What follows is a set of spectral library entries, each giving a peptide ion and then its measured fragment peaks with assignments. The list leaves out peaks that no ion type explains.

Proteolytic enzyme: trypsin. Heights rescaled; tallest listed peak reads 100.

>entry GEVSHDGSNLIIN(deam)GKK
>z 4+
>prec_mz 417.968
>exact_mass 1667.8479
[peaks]
102.055  17 = Imm-E / 110.071  10 = Imm-H / 129.102  51 = y1-H2O / 147.113  11 = y1 / 159.077  42 = a2 / 166.619  2 = y3 2+ / 187.072  31 = b2 / 225.098  4 = int. SH /
253.092  2 = int. HD / 257.198  2 = y2-H2O / 275.208  6 = y2 / 280.674  3 = y5 2+ / 286.141  2 = b3 / 324.166  2 = int. VSH / 332.229  24 = y3 / 414.237  8 = int. IN(deam)GK /
429.244  10 = y4-H2O / 447.257  79 = y4 / 560.340  100 = y5 / 625.263  5 = b6 / 673.422  16 = y6 / 751.302  11 = b8-H2O / 769.315  10 = b8 / 865.344  18 = b9-H2O /
883.354  53 = b9 / 968.446  5 = a10 / 996.443  9 = b10
Match probability: 0.99

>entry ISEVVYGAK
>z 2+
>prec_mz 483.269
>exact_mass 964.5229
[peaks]
136.076  28 = Imm-Y / 147.110  25 = y1 / 201.127  17 = b2 / 275.172  24 = y3 / 316.151  16 = int. SEV / 415.221  9 = int. SEVV / 438.236  46 = y4 / 537.305  28 = y5 /
636.377  19 = y6 / 747.402  7 = y7-H2O / 765.418  47 = y7 / 834.441  10 = y8-H2O / 852.448  100 = y8
Match probability: 0.99

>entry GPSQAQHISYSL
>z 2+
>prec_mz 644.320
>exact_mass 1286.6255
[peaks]
110.071  51 = Imm-H / 127.086  87 = a2 / 132.101  42 = y1 / 136.075  100 = Imm-Y / 201.123  34 = y2-H2O / 219.133  98 = y2 / 337.159  23 = int. AQH / 450.245  14 = int. AQHI /
706.330  39 = b7 / 719.367  17 = y6 / 819.412  46 = b8 / 888.425  33 = b9-H2O / 906.440  48 = b9 / 1041.511  16 = a10 / 1051.487  23 = b10-H2O / 1069.509  33 = b10 /
1133.554  29 = y10 / 1156.519  17 = b11
Match probability: 0.99